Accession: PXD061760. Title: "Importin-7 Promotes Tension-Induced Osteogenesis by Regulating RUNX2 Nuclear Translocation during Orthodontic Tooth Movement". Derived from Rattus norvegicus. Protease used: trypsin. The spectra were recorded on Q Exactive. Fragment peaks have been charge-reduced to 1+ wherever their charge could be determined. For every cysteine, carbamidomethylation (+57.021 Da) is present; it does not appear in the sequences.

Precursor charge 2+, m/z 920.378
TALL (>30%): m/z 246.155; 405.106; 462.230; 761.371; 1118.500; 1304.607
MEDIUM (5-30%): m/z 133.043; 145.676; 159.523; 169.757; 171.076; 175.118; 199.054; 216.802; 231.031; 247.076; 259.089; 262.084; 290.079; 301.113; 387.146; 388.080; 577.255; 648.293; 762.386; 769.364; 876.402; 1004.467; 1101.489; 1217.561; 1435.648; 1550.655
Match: CEDMSVNQDLADTDAR, probability 99%
Elemental formula: C70H114N22O32S2
Calculated mass: 1838.7411 Da
Bond coverage: 13 of 15
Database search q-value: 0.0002
Protein's organism: Rattus norvegicus
Precursor neutral mass: 1838.741 Da
Residues whose order the peaks leave open: C1-E2, T13-D14
Assignments: y1 (175.118) | y2 (246.155) | y4 (462.230) | y5 (577.255) | y6 (648.293) | y7 (761.371) | y8 (876.402) | y9 (1004.467) | y10 (1118.500) | y11 (1217.561) | y12 (1304.607) | y13 (1435.648) | y14 (1550.655) | b2 (290.079) | b3 (405.106) | y10-NH3 (1101.489) | a1 (133.043) | a2 (262.084) | internal DM (247.076)